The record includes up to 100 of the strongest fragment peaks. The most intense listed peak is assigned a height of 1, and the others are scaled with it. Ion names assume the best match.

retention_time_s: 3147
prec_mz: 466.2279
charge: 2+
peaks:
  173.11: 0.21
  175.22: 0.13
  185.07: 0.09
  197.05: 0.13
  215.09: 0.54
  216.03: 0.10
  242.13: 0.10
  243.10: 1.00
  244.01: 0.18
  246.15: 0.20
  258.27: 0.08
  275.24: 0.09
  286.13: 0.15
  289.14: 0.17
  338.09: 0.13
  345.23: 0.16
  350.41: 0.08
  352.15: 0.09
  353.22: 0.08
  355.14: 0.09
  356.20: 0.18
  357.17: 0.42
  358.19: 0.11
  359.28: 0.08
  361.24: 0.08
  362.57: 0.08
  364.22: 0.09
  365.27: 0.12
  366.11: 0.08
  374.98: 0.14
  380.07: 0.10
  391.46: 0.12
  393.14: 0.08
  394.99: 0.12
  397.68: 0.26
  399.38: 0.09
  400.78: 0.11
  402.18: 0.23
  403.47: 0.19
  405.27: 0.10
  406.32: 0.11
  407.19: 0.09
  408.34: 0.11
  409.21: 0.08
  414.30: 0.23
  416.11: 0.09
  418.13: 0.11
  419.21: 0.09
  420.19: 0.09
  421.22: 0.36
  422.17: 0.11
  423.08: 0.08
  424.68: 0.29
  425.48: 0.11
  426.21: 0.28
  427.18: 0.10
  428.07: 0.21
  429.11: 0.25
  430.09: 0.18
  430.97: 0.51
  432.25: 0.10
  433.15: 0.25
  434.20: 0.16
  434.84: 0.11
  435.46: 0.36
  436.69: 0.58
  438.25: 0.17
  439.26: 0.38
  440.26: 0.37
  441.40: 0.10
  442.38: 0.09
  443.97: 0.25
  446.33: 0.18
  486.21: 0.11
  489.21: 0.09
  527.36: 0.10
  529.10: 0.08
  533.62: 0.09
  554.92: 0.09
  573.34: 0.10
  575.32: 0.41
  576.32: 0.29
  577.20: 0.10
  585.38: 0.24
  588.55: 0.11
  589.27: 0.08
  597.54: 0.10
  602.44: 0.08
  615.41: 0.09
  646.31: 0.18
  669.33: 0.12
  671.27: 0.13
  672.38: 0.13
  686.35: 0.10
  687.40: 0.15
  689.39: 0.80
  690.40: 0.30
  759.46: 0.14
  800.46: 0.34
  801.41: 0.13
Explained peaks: y1 175.22 | y2 246.15 | y4 446.33 | y5 575.32 | y6 646.31 | y7 759.46 | b1 173.11 | b2 286.13 | b3 357.17 | b4 486.21 | b5 615.41 | b6 686.35 | a2 258.27 | b3 iso1 358.19
Peptide: [Carbamyl]-ELAEEAAR
Confidence: strong, 85%
Chemical formula: C37H62N12O16; Calculated mass: 930.4407 Da; Precursor mass error: +0.6 ppm; Intensity explained: 14%; Backbone bonds with an ion: 7 of 7; Protein match: Plectin (PLEC, Q15149); Observed mass: 930.441 Da

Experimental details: Origin (species): Homo sapiens. Nuclear extracts of about 2x10^8 38HK cells; tandem affinity purification on IgG Sepharose, TEV cleavage, then calmodulin Sepharose elution; LC-MS/MS on an LTQ Orbitrap Elite, three injections per sample. Sample details: strain: 38HK (HPV38 E6/E7-transformed keratinocytes); material: nuclear protein extract; extract: tandem affinity purification (IgG then calmodulin). Digest: trypsin. Instrument = LTQ Orbitrap Elite; fragmentation = CID. Fragments were measured at unit resolution, so match them within 0.5 m/z.